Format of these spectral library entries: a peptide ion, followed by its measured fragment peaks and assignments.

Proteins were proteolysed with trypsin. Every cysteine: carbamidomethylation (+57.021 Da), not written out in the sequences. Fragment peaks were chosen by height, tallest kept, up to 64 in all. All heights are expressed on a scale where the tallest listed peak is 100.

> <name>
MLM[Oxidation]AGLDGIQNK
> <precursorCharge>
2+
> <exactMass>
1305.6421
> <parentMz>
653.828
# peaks
101.071 | 31% Imm-Q; 104.053 | 17% Imm-M; 110.071 | 19%; 120.081 | 30%; 129.102 | 70% y1-H2O; 130.065 | 22%
130.086 | 32% y1-NH3; 131.082 | 17%; 136.076 | 47%; 147.113 | 54% y1; 159.076 | 15%; 159.092 | 63%
172.115 | 24%; 173.128 | 16%; 175.119 | 36%; 180.102 | 19%; 186.124 | 32%; 187.144 | 19%
191.084 | 19%; 197.128 | 17%; 200.103 | 11%; 201.123 | 13%; 214.118 | 22%; 214.365 | 44%
215.139 | 17%; 217.137 | 100% a2; 219.079 | 19%; 230.129 | 25%; 241.097 | 11%; 245.132 | 35% b2
258.123 | 25%; 260.196 | 55%; 261.155 | 24% y2; 328.168 | 18% b3-CH4SO; 371.204 | 16% y3-H2O; 372.187 | 21% y3-NH3
386.180 | 27%; 389.214 | 18% y3; 392.166 | 26% b3; 499.767 | 12%; 503.319 | 19%; 516.279 | 12%
516.773 | 20%; 529.261 | 15%; 559.320 | 35% y5; 560.801 | 16%; 674.347 | 37% y6; 675.364 | 49%
684.403 | 58%; 774.435 | 42%; 787.426 | 19% y7; 844.453 | 56% y8; 847.469 | 24%; 915.488 | 74% y9
921.504 | 50%; 975.521 | 12%; 993.499 | 11%; 998.527 | 21% y10-CH4SO; 1032.537 | 36%; 1047.486 | 15%
1049.562 | 18%; 1062.522 | 24% y10; 1092.572 | 18%; 1120.602 | 24%
//
Confidence: 0.99